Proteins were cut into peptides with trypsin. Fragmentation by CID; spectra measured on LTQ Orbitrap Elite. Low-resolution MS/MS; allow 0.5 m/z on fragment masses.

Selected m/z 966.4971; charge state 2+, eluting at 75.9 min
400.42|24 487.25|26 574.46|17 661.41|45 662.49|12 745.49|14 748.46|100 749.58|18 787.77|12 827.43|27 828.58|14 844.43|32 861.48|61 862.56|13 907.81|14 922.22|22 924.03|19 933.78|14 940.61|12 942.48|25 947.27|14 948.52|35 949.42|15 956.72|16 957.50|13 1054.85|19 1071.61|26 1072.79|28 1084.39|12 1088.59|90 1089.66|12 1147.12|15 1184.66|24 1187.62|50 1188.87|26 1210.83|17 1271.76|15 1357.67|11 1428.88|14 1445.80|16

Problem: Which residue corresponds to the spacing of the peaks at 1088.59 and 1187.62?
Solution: The match is valine (V): gap 99.03, residue mass 99.07.

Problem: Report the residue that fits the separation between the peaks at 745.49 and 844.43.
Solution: Delta = 98.94; match: valine (V) (residue mass 99.07).

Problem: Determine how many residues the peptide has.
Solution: 18 amino acid residues.

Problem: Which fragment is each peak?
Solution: y7 at 748.46 | y10 at 1088.59 | y8 at 861.48 | y11 at 1187.62 | y6 at 661.41 | b8 at 844.43 | b8-NH3 at 827.43 | y4 at 487.25 | b10 at 1071.61 | b11 at 1184.66 | y3 at 400.42 | y7 iso1 at 749.58 | y5 at 574.46 | b14 at 1445.80 | b12 at 1271.76 | b7 at 745.49 | b8-NH3 iso1 at 828.58 | y8 iso1 at 862.56 | y10 iso1 at 1089.66 | y6 iso1 at 662.49 | y13 at 1357.67

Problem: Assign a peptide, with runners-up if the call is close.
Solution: MISNEAVVNILSSSSPQR - almost certain, 99%

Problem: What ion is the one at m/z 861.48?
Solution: The ion at m/z 861.48 is y8, corresponding to the last 8 residues (LSSSSPQR), charge 1+.